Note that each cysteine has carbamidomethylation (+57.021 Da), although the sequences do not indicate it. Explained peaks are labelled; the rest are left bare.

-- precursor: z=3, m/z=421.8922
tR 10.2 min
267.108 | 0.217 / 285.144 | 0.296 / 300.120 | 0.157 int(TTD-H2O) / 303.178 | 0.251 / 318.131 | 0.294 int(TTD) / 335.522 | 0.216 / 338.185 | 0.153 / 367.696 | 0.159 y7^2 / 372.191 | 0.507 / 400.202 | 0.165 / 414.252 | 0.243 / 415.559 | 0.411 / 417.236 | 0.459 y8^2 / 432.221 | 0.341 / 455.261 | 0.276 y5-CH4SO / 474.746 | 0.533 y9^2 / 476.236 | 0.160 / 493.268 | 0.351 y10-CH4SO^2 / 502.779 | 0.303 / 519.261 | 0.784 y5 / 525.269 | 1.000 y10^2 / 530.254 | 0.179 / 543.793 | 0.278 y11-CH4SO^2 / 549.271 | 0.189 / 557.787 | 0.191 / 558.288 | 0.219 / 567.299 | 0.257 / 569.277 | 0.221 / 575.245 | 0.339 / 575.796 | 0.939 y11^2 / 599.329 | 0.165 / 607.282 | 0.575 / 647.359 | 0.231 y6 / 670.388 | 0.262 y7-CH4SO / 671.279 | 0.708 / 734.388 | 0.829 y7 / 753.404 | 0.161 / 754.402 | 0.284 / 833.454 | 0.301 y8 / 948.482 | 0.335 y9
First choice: ITTDVSKPM[+15.9949]AGK
Estimated probability: 99%
Alternative assignments: n/a
PTMs: oxidation on M9
Calculated mass: 1262.6540 Da
Share of listed intensity explained: 52%
Bond coverage: 7 of 11
Precursor neutral mass: 1262.655 Da
Likely interfering peptide: KEHIAIHEAGR [z=3] - y3 303.178, y4 432.221, y5 569.277, y7 753.404

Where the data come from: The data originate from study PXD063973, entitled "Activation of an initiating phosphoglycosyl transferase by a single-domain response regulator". The biological source of the sample is Myxococcus xanthus DK 1622. The sample: strain: DK1622 background; material: cells. The sample was digested using trypsin. Fragmentation: HCD; instrument: Orbitrap Exploris 480.